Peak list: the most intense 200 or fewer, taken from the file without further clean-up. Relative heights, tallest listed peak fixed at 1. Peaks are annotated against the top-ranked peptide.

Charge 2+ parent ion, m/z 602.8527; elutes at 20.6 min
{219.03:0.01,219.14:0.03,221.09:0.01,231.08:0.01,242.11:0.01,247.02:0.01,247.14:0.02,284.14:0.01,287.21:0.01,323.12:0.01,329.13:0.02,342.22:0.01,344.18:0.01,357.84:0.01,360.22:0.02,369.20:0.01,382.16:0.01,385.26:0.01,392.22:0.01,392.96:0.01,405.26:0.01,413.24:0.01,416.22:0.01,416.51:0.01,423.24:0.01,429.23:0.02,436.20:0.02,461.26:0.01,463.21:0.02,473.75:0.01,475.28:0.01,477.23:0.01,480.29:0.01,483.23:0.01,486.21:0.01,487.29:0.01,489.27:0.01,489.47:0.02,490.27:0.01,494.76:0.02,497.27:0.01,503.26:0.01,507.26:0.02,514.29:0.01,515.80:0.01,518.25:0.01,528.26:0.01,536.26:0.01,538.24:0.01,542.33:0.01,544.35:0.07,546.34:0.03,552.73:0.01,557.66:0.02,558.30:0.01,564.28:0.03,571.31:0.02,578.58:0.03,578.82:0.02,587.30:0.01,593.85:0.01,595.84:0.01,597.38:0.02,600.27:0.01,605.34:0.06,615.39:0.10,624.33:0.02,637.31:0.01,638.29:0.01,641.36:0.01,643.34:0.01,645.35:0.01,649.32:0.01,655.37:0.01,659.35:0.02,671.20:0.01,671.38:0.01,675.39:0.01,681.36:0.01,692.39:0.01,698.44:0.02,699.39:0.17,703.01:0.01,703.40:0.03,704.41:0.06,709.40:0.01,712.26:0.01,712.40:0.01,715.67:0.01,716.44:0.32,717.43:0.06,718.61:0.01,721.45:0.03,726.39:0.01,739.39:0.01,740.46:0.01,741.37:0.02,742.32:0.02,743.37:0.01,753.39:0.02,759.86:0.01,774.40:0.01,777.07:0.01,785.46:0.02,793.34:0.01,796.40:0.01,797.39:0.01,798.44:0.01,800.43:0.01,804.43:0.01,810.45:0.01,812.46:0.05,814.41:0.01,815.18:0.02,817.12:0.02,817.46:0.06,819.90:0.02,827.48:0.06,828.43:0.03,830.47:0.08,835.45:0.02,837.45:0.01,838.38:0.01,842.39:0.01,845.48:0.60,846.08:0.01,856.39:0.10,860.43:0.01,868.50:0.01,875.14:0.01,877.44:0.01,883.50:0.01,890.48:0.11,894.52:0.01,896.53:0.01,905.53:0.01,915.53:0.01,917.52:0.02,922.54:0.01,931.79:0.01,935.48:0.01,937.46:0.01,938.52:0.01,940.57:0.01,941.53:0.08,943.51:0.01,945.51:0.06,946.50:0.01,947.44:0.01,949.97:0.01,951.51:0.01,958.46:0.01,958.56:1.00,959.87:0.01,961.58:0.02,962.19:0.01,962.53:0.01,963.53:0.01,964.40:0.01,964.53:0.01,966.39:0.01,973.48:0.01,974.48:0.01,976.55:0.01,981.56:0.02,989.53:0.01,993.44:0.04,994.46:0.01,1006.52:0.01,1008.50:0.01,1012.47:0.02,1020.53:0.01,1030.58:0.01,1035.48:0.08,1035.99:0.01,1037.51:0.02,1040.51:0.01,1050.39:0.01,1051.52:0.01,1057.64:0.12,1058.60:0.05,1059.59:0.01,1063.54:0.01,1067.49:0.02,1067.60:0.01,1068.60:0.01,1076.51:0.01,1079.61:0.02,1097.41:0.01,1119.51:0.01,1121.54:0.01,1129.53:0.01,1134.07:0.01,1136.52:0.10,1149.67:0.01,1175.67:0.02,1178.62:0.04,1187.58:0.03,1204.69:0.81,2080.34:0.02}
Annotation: 544.35 -> y4, 615.39 -> y5, 716.44 -> y6, 845.48 -> y7, 423.24 -> y7++, 958.56 -> y8, 1057.64 -> y9, 247.14 -> b2, 360.22 -> b3, 489.27 -> b4, 817.46 -> b7, 945.51 -> b8, 1058.60 -> b9, 698.44 -> y6-H2O, 827.48 -> y7-H2O, 940.57 -> y8-H2O, 941.53 -> y8-NH3, 342.22 -> b3-H2O, 643.34 -> b6-H2O, 800.43 -> b7-NH3, 219.14 -> a2, 917.52 -> a8, 593.85 -> prec-H2O++, 1204.69 -> prec, 344.18 -> internal IET, 490.27 -> b4 13C, 717.43 -> y6 13C, 946.50 -> b8 13C, 1059.59 -> b9 13C
Putative peptide: FVIETARQLK - secure
Calculated mass: 1203.6976 Da
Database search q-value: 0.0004
Residues the ladder does not order: none

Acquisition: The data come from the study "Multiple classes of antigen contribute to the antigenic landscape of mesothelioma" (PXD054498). Sampled organism(s): Homo sapiens. Sample conditions: material: pleural effusion cells; clinical group: epithelioid malignant pleural mesothelioma; extract: HLA class I peptides (W6/32 immunoprecipitation). These peptides were analyzed without prior protease digestion. MS/MS acquired on Bruker Daltonics timsTOF series.